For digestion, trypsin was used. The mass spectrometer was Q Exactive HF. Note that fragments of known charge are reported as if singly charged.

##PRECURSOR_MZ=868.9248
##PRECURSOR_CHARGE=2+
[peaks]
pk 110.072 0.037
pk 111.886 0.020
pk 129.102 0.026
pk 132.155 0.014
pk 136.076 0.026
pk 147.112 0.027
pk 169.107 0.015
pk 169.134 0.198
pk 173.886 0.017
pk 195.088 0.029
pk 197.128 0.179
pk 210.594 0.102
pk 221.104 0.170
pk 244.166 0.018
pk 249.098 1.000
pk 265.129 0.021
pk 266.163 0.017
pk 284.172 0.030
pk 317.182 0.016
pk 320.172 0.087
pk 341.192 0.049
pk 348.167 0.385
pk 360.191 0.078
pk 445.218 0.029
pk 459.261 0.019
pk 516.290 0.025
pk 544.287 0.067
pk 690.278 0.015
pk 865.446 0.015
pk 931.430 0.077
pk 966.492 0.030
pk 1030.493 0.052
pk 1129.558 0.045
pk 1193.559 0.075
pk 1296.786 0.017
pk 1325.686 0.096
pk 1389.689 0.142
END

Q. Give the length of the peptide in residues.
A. The peptide is 15 residues long.

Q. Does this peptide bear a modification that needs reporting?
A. Yes, it bears cyclisation to pyroglutamate on the N-terminus and oxidation on M11.

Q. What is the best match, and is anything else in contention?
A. [-17.0265]-QHVPVYVTENM[+15.9949]VGHK [0.99]

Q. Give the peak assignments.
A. 110.072 (immonium H) | 129.102 (y1-H2O) | 136.076 (immonium Y) | 147.112 (y1) | 169.134 (internal VP-CO) | 195.088 (internal GH) | 197.128 (internal VP) | 221.104 (a2) | 249.098 (b2) | 266.163 (y2-H2O) | 284.172 (y2) | 320.172 (a3) | 341.192 (y3) | 348.167 (b3) | 360.191 (internal PVY) | 445.218 (b4) | 459.261 (internal VPVY) | 516.290 (a5) | 544.287 (b5) | 931.430 (y8) | 1030.493 (y9) | 1129.558 (y10-CH4SO) | 1193.559 (y10) | 1325.686 (y12-CH4SO) | 1389.689 (y12)

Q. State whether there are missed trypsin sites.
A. Missed sites: 0.

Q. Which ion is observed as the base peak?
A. It is b2 at m/z 249.098: the first 2 residues (QH), charge 1+.

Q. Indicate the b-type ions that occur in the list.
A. b2, b3, b4 and b5.